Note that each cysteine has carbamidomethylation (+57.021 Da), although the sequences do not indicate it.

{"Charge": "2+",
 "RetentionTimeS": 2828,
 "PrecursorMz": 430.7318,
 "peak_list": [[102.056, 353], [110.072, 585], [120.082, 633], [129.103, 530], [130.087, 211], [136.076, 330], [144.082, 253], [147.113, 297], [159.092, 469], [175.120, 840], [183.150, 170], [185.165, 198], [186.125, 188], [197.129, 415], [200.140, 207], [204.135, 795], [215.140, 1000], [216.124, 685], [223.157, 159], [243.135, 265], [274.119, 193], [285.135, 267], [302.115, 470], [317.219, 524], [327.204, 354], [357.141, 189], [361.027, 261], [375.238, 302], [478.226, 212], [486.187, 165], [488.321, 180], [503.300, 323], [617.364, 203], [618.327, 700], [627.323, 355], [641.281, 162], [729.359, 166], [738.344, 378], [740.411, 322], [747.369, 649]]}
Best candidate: LEDWLGK (confidence 0.99)
Modified residues: none | Calculated monoisotopic mass: 859.4440 Da | Observed mass: 859.449 Da | Residues whose order the peaks leave open: none
Assigned peaks:
- 147.113: y1
- 204.135: y2
- 317.219: y3
- 503.300: y4
- 618.327: y5
- 747.369: y6
- 243.135: b2
- 129.103: y1-H2O
- 130.087: y1-NH3
- 186.125: y2-H2O
- 729.359: y6-H2O
- 215.140: a2
- 102.056: immonium E
- 159.092: immonium W

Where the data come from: The study covers Mus musculus and Rattus norvegicus. Protease for the digest: trypsin. For these spectra the fragmentation method was HCD.